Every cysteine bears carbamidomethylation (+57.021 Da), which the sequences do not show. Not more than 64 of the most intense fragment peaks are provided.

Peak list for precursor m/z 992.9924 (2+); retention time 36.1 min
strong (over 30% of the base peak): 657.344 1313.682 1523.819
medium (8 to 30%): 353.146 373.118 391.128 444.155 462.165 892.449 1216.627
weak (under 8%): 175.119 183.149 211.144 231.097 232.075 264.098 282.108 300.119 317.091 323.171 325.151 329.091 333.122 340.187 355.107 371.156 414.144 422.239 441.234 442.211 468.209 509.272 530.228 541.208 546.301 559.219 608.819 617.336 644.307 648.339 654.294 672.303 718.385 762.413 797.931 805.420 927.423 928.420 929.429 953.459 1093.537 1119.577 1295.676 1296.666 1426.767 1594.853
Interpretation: ETCAPLPPQVSSTAGNTVR, almost certain, 99%
Modified residues: only the fixed ones
Chemical formula: C82H137N25O30S
Explained intensity: 87%
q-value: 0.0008
Protein: Sll0172 protein (sll0172, Q55558)
Organism: Synechocystis sp.
Observed mass: 1983.970 Da
Stretches of unproven order: E1-T2, Q9-V10, G15-V18
Explained peaks: y1 (175.119) | internal PL-CO (183.149) | internal PL (211.144) | b2 (231.097) | internal CA (232.075) | internal PPQ (323.171) | internal TCA (333.122) | b3-H2O (373.118) | b3 (391.128) | internal PPQV (422.239) | internal CAPL (442.211) | b4-H2O (444.155) | b4 (462.165) | internal PPQVS (509.272) | b5-H2O (541.208) | y5 (546.301) | b5 (559.219) | y12 2+ (608.819) | y6 (617.336) | a6 (644.307) | y13-H2O 2+ (648.339) | b6-H2O (654.294) | y13 2+ (657.344) | b6 (672.303) | y7 (718.385) | y15 2+ (762.413) | y16 2+ (797.931) | y8 (805.420) | y9 (892.449) | b10 (1093.537) | y11 (1119.577) | y12 (1216.627) | y13-H2O (1295.676) | y13-NH3 (1296.666) | y13 (1313.682) | y14 (1426.767) | y15 (1523.819) | y16 (1594.853)

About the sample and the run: Origin (species): Synechocystis sp. PCC 6803 substr. GT-I. Sample details: strain: PCC 6803 substrain GT-I; material: cells; medium: BG-11; setting: turbidostat photobioreactor, artificial day-night light regime, 7% CO2. The proteins had been digested by trypsin. Acquired on Q Exactive HF with HCD.